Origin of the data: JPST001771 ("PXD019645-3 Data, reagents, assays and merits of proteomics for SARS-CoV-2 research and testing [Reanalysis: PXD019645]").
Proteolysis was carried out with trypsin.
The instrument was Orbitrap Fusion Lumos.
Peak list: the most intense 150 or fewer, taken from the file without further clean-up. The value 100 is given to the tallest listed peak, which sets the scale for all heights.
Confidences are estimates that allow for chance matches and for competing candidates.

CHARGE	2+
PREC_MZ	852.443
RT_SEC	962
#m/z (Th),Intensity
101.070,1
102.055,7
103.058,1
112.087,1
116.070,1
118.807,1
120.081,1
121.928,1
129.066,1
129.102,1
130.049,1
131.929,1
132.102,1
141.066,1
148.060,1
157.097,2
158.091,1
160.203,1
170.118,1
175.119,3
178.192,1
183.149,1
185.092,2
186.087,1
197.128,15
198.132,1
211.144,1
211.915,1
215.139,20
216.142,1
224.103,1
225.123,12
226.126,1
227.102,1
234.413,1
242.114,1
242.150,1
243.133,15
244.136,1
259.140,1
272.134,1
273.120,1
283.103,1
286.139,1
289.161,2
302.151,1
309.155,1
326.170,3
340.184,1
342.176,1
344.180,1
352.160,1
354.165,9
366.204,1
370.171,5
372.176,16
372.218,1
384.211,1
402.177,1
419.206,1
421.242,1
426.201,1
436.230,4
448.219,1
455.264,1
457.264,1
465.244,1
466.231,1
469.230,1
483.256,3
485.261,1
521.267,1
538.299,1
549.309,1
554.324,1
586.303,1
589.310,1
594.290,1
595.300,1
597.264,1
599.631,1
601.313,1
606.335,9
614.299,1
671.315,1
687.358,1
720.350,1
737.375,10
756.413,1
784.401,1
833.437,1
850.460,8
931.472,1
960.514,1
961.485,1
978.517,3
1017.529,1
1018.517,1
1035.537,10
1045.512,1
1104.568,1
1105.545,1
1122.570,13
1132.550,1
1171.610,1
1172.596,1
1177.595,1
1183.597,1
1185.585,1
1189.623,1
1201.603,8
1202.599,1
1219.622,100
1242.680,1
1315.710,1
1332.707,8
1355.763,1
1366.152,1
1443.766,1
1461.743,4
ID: EIELPSGQLMGLFNR, probability 0.99
Modified residues: none
Calculated monoisotopic mass: 1702.8712 Da
Explained intensity: 86%
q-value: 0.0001
Residues the ladder does not order: E1-I2
Peak annotations: 101.070: Q immonium | 102.055: a1 | 103.058: a1 M+1 | 112.087: R-NH3 immonium | 120.081: F immonium | 157.097: int PS-CO | 158.091: y1-NH3 | 175.119: y1 | 183.149: int LP-CO | 185.092: int PS | 186.087: int GQ | 211.144: int LP | 215.139: a2 | 216.142: a2 M+1 | 224.103: int PSG-H2O | 225.123: b2-H2O | 226.126: b2-H2O M+1 | 242.114: int PSG | 242.150: int QL | 243.133: b2 | 244.136: b2 M+1 | 272.134: y2-NH3 | 273.120: int SGQ | 289.161: y2 | 302.151: int LMG | 340.184: int ELP | 344.180: a3 | 354.165: b3-H2O | 370.171: int PSGQ | 372.176: b3 | 419.206: y3-NH3 | 436.230: y3 | 457.264: a4 | 483.256: int PSGQL | 485.261: b4 | 549.309: y4 | 589.310: y5-NH3 | 601.313: y11-H2O^2 | 606.335: y5 | 614.299: int PSGQLM | 720.350: y6-NH3 | 737.375: y6 | 833.437: y7-NH3 | 850.460: y7 | 961.485: y8-NH3 | 978.517: y8 | 1018.517: y9-NH3 | 1035.537: y9 | 1104.568: y10-H2O | 1105.545: y10-NH3 | 1122.570: y10 | 1201.603: y11-H2O | 1202.599: y11-H2O M+1 | 1219.622: y11 | 1332.707: y12 | 1461.743: y13